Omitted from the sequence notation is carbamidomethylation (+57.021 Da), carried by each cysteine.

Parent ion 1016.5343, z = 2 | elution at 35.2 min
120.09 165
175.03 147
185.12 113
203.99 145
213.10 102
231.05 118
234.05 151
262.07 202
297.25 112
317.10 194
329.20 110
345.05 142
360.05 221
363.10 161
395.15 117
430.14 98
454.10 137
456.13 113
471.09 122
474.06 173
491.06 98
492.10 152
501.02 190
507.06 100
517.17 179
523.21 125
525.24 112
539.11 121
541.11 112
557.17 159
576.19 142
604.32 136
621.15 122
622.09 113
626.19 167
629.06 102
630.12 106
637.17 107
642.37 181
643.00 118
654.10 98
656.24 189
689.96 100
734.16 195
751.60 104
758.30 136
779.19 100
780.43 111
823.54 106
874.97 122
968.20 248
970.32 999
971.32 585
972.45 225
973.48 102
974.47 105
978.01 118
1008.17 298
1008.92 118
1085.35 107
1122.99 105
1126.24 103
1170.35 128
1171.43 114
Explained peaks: 203.99 y2 +GK | 317.10 y3 +I | 430.14 y4 +L | 517.17 y5 +S | 758.30 y7 +IQ | 970.32 y9 +PD | 262.07 b2 +NF | 363.10 b3 +T | 492.10 b4 +E | 621.15 b5 +E | 734.16 b6 +L | 345.05 b3-H2O | 474.06 b4-H2O | 234.05 a2 | 120.09 immonium F | 971.32 y9 isotope
Peptide: NFTEELQSIPDIQSLIGK
Confidence: almost certain
Modified residues: none
Share of listed intensity explained: 38%

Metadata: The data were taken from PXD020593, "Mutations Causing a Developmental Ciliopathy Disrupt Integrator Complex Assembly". The study covers Drosophila melanogaster and Homo sapiens. Sample conditions: strain: S2. Protein cleavage by trypsin. Note that the instrument was Orbitrap Fusion. MS2 resolution: low (0.5 m/z tolerance).